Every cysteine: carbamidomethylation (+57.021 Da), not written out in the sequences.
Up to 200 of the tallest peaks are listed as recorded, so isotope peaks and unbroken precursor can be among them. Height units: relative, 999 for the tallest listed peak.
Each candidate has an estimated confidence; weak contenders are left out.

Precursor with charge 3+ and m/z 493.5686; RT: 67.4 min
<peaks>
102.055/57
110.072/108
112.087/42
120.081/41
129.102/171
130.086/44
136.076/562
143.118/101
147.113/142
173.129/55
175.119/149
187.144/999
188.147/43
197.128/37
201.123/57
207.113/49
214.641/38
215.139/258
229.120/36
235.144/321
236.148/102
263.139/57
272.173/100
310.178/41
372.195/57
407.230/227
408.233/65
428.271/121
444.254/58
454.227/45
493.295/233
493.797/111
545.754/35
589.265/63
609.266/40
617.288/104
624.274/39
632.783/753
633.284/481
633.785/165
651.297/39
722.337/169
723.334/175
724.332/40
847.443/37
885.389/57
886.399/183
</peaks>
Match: TLSSSMEEADRPR [very strong]
Mods: none
Elemental formula: C58H99N19O24S
Monoisotopic mass: 1477.6831 Da
Error: +0.6 ppm
Explained intensity: 51%
Bonds covered: 7 of 12
Protein match: Uncharacterized protein ZK1073.1 (ZK1073.1, O02485)
Location: 298-310
Species: Caenorhabditis elegans
Measured neutral mass: 1477.684 Da
Interpreted peaks: 187.144: a2 | 632.783: y11++ | 633.284: y11++ M+1 | 215.139: b2 | 633.785: y11++ M+2 | 175.119: y1 | 428.271: y3 | 272.173: y2 | 589.265: y10++ | 372.195: y6++ | 201.123: internal LS | 102.055: immonium E | 173.129: internal LS-CO | 188.147: a2 M+1 | 112.087: immonium R-NH3 | 624.274: y11-NH3++ | 214.641: y3++ | 197.128: b2-H2O | 545.754: y9++

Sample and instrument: Source organism: Caenorhabditis elegans. Proteins were cut into peptides with trypsin. Spectra from Q Exactive HF, fragmentation method HCD.